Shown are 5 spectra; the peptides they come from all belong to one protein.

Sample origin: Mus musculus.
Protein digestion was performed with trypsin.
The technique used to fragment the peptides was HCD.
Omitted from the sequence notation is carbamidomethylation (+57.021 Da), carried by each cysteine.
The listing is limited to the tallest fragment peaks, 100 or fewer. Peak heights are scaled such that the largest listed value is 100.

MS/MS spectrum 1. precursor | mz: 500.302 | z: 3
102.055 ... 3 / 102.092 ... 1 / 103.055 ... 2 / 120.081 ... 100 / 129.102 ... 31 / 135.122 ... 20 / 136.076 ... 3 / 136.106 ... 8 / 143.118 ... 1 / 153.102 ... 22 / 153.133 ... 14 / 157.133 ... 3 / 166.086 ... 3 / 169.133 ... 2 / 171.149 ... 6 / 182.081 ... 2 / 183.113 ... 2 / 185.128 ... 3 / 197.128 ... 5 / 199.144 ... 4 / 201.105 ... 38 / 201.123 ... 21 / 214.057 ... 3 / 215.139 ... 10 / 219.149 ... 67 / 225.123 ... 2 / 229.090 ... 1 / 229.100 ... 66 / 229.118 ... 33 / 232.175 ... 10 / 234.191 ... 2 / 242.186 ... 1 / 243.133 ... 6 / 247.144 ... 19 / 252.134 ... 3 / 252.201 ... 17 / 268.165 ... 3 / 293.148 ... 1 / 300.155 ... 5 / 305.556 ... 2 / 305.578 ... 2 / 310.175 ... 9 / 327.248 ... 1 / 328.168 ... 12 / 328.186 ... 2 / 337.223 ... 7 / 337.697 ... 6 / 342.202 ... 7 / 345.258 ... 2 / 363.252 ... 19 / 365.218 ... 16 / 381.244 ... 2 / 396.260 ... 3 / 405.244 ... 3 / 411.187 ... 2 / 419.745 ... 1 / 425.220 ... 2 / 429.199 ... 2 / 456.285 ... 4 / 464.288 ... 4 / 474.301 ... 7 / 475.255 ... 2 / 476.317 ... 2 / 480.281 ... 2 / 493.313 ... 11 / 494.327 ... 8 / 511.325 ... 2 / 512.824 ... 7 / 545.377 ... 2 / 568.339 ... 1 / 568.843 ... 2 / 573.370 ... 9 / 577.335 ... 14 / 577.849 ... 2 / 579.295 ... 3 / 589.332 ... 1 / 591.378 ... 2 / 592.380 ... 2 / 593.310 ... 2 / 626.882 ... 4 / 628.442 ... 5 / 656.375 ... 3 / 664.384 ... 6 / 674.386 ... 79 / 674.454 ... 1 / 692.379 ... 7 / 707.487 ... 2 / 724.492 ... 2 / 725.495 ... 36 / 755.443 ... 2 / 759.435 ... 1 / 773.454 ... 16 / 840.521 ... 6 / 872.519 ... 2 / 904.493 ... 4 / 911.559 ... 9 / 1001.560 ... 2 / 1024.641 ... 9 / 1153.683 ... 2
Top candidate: FVVELADPK[Label:13C(6)]LEVK[Label:13C(6)] - 99%
Annotated peaks: 153.13 is y1 | 252.20 is y2 | 381.24 is y3 | 494.33 is y4 | 628.44 is y5 | 725.50 is y6 | 363.25 is y6++ | 840.52 is y7 | 911.56 is y8 | 456.29 is y8++ | 1024.64 is y9 | 512.82 is y9++ | 1153.68 is y10 | 626.88 is y11++ | 247.14 is b2 | 475.26 is b4 | 135.12 is y1-H2O | 136.11 is y1-NH3 | 234.19 is y2-H2O | 476.32 is y4-H2O | 707.49 is y6-H2O | 568.34 is y10-H2O++ | 219.15 is a2 | 300.16 is int. LAD | 310.18 is int. VVE-H2O | 328.19 is int. VVE | 342.20 is int. VEL | 345.26 is int. PK[Label:13C(6)]L | 429.20 is int. ELAD | 474.30 is int. PK[Label:13C(6)]LE | 573.37 is int. PK[Label:13C(6)]LEV | 102.06 is imm. E | 120.08 is imm. F | 568.84 is y10-H2O++ 13C

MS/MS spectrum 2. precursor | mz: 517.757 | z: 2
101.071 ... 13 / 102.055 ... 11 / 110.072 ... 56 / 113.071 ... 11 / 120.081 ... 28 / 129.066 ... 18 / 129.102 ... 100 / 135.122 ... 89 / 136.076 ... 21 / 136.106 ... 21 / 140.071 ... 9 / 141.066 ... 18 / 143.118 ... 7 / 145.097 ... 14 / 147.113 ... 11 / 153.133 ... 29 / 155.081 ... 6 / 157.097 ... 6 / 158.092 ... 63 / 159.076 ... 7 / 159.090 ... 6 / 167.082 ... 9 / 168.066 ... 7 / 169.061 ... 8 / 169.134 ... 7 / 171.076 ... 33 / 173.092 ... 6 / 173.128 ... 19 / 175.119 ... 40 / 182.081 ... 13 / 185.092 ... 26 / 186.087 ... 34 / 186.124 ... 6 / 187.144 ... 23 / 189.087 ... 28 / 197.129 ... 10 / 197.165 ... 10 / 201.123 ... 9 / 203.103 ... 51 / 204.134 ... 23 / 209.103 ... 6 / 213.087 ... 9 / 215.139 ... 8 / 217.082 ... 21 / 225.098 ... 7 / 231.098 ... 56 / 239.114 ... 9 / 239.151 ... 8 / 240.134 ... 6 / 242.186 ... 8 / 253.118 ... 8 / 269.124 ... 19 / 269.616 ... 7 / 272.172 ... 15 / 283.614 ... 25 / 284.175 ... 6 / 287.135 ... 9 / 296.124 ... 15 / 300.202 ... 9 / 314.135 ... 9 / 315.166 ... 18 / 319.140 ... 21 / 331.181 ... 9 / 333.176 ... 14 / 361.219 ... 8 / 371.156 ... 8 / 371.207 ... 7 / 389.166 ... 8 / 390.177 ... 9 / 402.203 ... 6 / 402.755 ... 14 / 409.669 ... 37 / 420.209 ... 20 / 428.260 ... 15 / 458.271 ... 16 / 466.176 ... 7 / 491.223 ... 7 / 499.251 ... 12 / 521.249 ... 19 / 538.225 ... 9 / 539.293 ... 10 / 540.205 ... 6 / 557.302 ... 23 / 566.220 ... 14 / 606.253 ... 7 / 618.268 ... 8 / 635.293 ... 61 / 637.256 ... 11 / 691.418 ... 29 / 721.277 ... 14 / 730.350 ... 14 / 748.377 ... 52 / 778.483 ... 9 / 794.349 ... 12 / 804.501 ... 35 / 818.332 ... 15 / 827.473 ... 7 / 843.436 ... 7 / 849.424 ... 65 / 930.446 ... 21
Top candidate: NATLNCSVR - 99%
Annotated peaks: 175.12 is y1 | 361.22 is y3 | 521.25 is y4 | 635.29 is y5 | 748.38 is y6 | 849.42 is y7 | 186.09 is b2 | 287.14 is b3 | 618.27 is y5-NH3 | 169.06 is b2-NH3 | 269.12 is b3-H2O | 158.09 is a2

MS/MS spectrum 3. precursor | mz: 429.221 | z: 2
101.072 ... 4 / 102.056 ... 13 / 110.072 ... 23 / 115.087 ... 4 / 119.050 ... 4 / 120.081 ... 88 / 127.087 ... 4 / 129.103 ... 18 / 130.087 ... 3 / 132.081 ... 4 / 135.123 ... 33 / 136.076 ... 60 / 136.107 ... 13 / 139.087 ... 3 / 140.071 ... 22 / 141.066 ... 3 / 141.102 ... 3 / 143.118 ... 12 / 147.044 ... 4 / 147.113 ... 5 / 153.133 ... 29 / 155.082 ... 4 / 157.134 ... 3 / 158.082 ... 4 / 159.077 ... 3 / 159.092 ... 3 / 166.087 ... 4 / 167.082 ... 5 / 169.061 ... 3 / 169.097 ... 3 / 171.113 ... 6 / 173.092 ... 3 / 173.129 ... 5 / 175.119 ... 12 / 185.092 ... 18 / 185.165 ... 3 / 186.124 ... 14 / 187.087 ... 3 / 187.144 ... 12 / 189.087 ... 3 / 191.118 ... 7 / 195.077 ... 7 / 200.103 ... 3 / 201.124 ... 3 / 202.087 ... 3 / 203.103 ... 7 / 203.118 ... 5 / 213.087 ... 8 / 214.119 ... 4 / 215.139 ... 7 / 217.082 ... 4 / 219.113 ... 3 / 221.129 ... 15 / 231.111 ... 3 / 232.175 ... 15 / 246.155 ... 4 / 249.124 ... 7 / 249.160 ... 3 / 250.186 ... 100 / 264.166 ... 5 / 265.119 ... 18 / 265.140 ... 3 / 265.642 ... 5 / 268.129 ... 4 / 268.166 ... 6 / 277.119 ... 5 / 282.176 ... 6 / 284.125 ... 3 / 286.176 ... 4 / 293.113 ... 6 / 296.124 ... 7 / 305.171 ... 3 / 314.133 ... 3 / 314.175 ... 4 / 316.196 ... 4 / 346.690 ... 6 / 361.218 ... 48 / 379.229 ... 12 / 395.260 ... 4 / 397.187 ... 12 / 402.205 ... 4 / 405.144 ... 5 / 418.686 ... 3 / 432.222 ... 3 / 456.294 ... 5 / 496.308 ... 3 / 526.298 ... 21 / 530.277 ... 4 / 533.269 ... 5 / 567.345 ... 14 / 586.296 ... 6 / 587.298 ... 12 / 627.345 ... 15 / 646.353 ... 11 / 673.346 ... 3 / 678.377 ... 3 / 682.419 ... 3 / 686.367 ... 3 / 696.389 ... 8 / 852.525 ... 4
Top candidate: ETTFEPK[Label:13C(6)] - 99%
Annotated peaks: 153.13 is y1 | 250.19 is y2 | 379.23 is y3 | 526.30 is y4 | 627.35 is y5 | 314.18 is y5++ | 135.12 is y1-H2O | 136.11 is y1-NH3 | 232.18 is y2-H2O | 361.22 is y3-H2O | 305.17 is y5-H2O++ | 213.09 is b2-H2O | 314.13 is b3-H2O | 102.06 is a1 | 203.10 is a2 | 120.08 is imm. F

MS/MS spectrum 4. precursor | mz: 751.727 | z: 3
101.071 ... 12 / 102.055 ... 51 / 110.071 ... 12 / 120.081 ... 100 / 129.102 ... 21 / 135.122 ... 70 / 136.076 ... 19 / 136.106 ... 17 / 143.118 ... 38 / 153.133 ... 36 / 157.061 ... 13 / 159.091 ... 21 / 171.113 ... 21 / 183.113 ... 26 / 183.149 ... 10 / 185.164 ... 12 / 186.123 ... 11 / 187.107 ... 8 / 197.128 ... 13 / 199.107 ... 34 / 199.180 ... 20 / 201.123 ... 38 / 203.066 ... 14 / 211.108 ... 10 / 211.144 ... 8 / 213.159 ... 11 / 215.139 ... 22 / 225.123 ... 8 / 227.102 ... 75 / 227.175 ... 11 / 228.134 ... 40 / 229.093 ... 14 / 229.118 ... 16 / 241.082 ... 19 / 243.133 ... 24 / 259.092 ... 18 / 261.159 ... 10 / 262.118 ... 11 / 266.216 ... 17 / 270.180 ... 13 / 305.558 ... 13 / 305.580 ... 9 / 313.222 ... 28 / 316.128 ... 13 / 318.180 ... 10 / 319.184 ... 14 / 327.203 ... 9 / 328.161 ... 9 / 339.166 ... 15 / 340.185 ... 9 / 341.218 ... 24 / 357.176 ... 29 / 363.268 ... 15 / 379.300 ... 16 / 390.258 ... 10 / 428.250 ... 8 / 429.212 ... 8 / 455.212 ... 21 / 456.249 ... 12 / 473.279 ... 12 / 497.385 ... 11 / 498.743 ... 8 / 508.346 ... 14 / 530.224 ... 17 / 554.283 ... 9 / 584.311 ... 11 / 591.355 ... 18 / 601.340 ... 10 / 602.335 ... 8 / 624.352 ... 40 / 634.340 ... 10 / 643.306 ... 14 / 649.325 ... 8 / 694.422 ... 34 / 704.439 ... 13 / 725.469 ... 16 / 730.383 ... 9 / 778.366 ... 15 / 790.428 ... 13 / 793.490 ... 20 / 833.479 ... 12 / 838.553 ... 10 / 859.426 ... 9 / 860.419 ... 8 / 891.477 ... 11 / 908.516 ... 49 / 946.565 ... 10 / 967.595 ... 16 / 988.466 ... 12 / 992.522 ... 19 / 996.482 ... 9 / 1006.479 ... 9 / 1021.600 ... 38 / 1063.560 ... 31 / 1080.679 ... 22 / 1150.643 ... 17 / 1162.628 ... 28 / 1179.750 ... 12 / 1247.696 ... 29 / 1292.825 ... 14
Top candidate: EVK[Label:13C(6)]QQEEEPEIDVWELLK[Label:13C(6)] - 98%
Annotated peaks: 153.13 is y1 | 266.22 is y2 | 379.30 is y3 | 508.35 is y4 | 694.42 is y5 | 793.49 is y6 | 908.52 is y7 | 1021.60 is y8 | 1150.64 is y9 | 1247.70 is y10 | 624.35 is y10++ | 229.12 is b2 | 1006.48 is b8 | 135.12 is y1-H2O | 136.11 is y1-NH3 | 211.11 is b2-H2O | 473.28 is b4-H2O | 601.34 is b5-H2O | 730.38 is b6-H2O | 859.43 is b7-H2O | 988.47 is b8-H2O | 102.06 is a1 | 201.12 is a2 | 340.19 is int. PEI | 429.21 is int. WEL | 455.21 is int. PEID | 530.22 is int. DVWE | 554.28 is int. PEIDV | 101.07 is imm. Q | 159.09 is imm. W

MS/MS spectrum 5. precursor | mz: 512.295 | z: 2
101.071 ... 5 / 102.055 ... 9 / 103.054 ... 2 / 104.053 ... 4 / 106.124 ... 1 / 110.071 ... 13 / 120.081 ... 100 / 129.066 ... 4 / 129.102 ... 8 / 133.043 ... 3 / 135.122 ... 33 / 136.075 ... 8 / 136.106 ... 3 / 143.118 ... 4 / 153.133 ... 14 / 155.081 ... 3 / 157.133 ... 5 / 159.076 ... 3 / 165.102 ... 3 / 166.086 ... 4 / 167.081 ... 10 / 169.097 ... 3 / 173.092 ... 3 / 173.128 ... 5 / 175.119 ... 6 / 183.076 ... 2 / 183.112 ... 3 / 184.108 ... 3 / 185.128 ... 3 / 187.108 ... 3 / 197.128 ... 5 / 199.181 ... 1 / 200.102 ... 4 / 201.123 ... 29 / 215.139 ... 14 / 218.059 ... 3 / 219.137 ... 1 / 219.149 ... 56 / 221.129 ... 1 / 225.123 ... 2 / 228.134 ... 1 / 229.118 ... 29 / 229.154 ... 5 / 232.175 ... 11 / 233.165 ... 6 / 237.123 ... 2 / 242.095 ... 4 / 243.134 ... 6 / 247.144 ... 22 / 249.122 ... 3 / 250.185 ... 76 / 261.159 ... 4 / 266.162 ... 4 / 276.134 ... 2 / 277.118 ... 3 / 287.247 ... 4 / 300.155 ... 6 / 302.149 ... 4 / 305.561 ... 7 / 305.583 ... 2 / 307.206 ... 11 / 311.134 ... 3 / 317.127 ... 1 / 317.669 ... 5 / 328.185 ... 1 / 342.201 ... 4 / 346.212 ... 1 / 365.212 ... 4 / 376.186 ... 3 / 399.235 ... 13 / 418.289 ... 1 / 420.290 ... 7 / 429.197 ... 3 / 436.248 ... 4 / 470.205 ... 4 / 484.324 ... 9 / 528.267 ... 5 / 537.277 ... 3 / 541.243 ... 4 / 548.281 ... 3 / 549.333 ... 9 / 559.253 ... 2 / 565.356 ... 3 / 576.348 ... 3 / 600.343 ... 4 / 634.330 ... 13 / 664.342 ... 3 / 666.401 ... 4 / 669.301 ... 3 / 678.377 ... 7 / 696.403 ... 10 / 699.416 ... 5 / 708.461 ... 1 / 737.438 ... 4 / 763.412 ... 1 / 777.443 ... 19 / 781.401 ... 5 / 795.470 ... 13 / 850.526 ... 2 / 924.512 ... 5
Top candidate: FVVELADPK[Label:13C(6)] - 99%
Annotated peaks: 153.13 is y1 | 250.19 is y2 | 365.21 is y3 | 436.25 is y4 | 549.33 is y5 | 678.38 is y6 | 777.44 is y7 | 247.14 is b2 | 346.21 is b3 | 135.12 is y1-H2O | 136.11 is y1-NH3 | 232.18 is y2-H2O | 266.16 is y5-H2O++ | 219.15 is a2 | 300.16 is int. LAD | 328.19 is int. VVE | 342.20 is int. VEL | 429.20 is int. ELAD | 102.06 is imm. E | 120.08 is imm. F

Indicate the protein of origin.
Myosin-binding protein C, slow-type (Mybpc1, A0A571BEN1).

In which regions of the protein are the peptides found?
EVKQQEEEPEIDVWELLK (185-202), FVVELADPK (259-267), FVVELADPKLEVK (259-271), ETTFEPK (663-669), NATLNCSVR (1032-1040).

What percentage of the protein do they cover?
47 of 1139 residues; coverage 4%.